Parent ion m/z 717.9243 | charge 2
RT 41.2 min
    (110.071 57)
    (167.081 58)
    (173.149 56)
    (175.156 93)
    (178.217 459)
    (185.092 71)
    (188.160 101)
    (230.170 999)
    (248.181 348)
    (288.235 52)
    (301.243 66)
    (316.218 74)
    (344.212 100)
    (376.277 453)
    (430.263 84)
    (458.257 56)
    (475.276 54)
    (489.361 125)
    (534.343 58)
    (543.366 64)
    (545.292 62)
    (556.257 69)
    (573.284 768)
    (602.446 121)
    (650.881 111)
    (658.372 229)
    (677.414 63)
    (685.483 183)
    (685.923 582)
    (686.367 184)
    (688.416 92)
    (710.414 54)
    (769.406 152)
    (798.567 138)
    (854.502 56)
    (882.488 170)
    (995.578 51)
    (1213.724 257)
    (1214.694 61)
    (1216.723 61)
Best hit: [+229.1629]-NNDIM[+15.9949]LIK[+229.1629] (fair, 70%); alternatively [+229.1629]-NNDIM[+15.9949]LLK[+229.1629] (speculative, 25%)
I/L variants: identical fragment masses.
Explained peaks for the leading candidate:
230.170 → intact tag
316.218 → a1
344.212 → b1
376.277 → y1
430.263 → a2
458.257 → b2
489.361 → y2
545.292 → a3
556.257 → b3-17
573.284 → b3
602.446 → y3
658.372 → a4
685.483 → y4-64
685.923 → precursor-64(2+)
686.367 → b4
769.406 → b5-64
798.567 → y5-64
882.488 → b6-64
995.578 → b7-64

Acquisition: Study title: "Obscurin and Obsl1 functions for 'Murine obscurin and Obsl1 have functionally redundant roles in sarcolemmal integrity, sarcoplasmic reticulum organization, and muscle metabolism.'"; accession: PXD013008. The origin of the sample is Mus musculus. Sample details: run type: fraction series; material: soleus muscle. Protein digestion was performed with trypsin. Fragmentation: HCD; instrument: LTQ Orbitrap Elite.